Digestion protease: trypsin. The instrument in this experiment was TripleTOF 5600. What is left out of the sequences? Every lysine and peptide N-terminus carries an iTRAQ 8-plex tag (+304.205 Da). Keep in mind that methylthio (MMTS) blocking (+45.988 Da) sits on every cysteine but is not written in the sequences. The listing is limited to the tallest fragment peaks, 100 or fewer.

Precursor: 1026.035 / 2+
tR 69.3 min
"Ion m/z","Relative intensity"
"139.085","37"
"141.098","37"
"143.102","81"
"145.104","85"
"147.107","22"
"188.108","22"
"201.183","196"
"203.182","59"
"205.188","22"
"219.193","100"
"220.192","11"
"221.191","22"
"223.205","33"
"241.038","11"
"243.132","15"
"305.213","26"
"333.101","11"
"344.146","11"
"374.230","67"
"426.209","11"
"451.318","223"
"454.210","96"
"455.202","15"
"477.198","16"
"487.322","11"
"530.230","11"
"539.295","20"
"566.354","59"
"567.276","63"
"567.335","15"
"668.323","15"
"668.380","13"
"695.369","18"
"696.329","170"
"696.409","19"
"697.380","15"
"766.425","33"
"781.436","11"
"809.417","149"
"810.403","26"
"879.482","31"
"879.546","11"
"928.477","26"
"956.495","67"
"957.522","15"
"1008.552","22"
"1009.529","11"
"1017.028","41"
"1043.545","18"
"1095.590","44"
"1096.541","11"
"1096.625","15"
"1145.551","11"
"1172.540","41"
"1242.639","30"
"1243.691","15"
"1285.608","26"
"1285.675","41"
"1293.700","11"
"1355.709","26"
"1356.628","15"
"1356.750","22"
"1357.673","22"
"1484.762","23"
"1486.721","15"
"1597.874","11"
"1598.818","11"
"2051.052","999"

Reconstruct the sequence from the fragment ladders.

With a charge of 2+, the precursor at m/z 1026.035 amounts to 2050.055 Da as a neutral molecule.

y fragments, read from the C-terminus, starting with one water and one proton (19.018):
y1 451.318: +432.300 = K(+304.21)
y2 566.354: +115.036 = D
y4 766.425: +200.071 = a gap that may be A + E (this step gives no order)
y6 1008.552: +242.127 = a gap that may be E + L/I (this step gives no order)
y7 1095.590: +87.038 = S
y8 1242.639: +147.049 = F
y9 1355.709: +113.070 = L/I
y10 1484.762: +129.053 = E
Interval from the last y ion to the full peptide (MH+): 566.30 = a gap that may be C(+45.99) + L/I, or D + F, or M + M, after taking off the terminal +304.21 (this step gives no order)

In the b series, reading runs from the N-terminus and begins at a proton (1.007):
b1 454.210: +453.203 = C(+45.99) with the terminal +304.21
b3 696.329: +242.119 = a gap that may be E + L/I, or N + Q (this step gives no order)
b4 809.417: +113.088 = L/I
b5 956.495: +147.078 = F

From b 454.210, y 1484.762 and the neutral mass: 113.10 = L/I

Result: CLELFS(242.127 Da)(200.071 Da)DK, incomplete where a mass is shown. Each L may be isoleucine.

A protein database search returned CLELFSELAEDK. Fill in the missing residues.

The gap of 242.127 is EL, calculated 242.127.
The gap of 200.071 is AE, calculated 200.080.
Whole peptide: calculated 2050.058 Da, measured 2050.055.

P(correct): 99%
Ions assigned:
451.318: y1
696.329: b3
809.417: b4
454.210: b1
956.495: b5
566.354: y2
1095.590: y7
1017.028: precursor-18(2+)
1172.540: b7
766.425: y4
1242.639: y8
305.213: tag ion
1355.709: y9
1484.762: y10
1008.552: y6
539.295: a2
426.209: a1
1597.874: y11